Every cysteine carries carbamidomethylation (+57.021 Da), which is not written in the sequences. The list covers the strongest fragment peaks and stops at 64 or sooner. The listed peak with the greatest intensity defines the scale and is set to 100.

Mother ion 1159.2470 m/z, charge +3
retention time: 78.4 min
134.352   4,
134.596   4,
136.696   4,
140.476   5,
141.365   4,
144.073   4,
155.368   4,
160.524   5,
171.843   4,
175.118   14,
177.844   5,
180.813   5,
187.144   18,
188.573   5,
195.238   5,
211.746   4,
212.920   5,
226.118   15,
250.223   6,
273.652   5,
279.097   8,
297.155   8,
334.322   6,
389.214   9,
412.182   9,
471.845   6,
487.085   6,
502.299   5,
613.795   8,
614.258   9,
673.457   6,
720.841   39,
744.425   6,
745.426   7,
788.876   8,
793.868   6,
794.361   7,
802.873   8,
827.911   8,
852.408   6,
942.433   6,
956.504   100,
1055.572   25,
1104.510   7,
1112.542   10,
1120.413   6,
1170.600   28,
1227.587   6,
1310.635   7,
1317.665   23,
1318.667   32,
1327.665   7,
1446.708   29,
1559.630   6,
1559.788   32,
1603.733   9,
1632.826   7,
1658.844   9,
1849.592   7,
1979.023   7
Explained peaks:
175.118	y(1) +R
389.214	y(3) +VD
502.299	y(4) +I
744.425	y(6) +EL
1055.572	y(9) +VPD
1170.600	y(10) +D
1317.665	y(11) +F
1446.708	y(12) +E
1559.788	y(13) +L
827.911	b(16)^2+
187.144	a(2)
226.118	PQ internal
279.097	DY internal
297.155	PQA internal
412.182	PQAD internal
614.258	PQADAM internal
1318.667	y(11) isotope
Leading candidate: TIPQADAMKEAGINVDYVLEFDVPDELIVDR
Assignment confidence: strong
Modified residues: none
Elemental formula: C154H243N37O52S
Explained intensity: 42%
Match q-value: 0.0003
Protein: Adenylate kinase (adk, P69442)
Organism: Escherichia coli
Precursor neutral mass: 3474.719 Da
Order not fixed by the main ion series: T1-D16, Y17-V18, V23-D25, E26-L27, V29-D30

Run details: The biological material was derived from Escherichia coli. Recorded for this sample: material: Fanconi anaemia monoubiquitin ligase complex; extract: SCX fractionation; fraction: SCX 25 to 28. Digested with trypsin. What were the spectra measured on? Q Exactive.